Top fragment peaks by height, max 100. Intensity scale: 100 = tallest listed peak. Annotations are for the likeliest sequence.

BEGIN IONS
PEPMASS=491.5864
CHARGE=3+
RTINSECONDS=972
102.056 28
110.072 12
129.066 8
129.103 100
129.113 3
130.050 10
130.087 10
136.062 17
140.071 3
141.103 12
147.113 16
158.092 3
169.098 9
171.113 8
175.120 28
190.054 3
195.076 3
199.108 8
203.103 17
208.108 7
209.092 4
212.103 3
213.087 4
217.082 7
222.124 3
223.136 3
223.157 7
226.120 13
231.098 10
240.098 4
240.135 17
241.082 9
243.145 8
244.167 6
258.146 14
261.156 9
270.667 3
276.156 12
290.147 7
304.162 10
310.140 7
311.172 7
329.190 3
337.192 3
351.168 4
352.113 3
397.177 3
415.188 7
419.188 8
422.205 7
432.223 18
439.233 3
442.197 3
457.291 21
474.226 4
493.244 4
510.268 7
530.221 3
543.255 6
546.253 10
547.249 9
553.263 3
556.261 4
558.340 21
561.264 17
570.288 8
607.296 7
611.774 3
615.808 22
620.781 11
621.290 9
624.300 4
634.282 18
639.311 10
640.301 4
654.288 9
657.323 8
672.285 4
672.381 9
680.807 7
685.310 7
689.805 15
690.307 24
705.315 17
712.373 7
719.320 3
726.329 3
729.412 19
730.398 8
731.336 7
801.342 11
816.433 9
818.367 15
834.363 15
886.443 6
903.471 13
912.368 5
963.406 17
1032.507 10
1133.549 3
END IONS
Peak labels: y1 +K 147.113 | y2 +P 244.167 | y4 +GR 457.291 | y5 +T 558.340 | y6 +N 672.381 | y7 +G 729.412 | y8 +S 816.433 | y9 +S 903.471 | y10 +E 1032.507 | y11 +T 1133.549 | y12^2 +P 615.808 | b2 +KN 243.145 | b5 +PTE 570.288 | b6 +S 657.323 | y1-H2O 129.103 | y1-NH3 130.087 | y5-H2O^2 270.667 | y7-NH3 712.373 | y9-NH3 886.443 | y12-NH3^2 607.296 | b2-NH3 226.120 | b5-NH3 553.263 | b6-H2O 639.311 | b6-NH3 640.301 | internal-NPTE 442.197 | E immonium 102.056 | R immonium 129.113
Call: KNPTESSGNTGRPK
Estimated probability: 99%
Formula: C59H101N21O23
Precursor error: -0.4 ppm
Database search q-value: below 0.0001
From protein: Metabotropic glycine receptor (Gpr158, Q8C419)
Organism: Mus musculus
Precursor neutral mass: 1471.737 Da

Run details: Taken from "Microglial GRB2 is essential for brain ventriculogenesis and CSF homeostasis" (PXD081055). Sample: Mus musculus. The study asks how loss of the adaptor protein GRB2 in microglia affects brain development and cerebrospinal fluid homeostasis. Whole brains from control (Grb2 fl/fl) mice and hydrocephalic mice with microglia-specific Grb2 deletion (Cx3cr1-Cre Grb2 fl/fl) were compared by label-free proteomics. Experimental condition: material: whole brain; genotype: wild type (Grb2 fl/fl control). enzyme=trypsin. The mass spectrometer used was Q Exactive Plus, with HCD as the fragmentation method.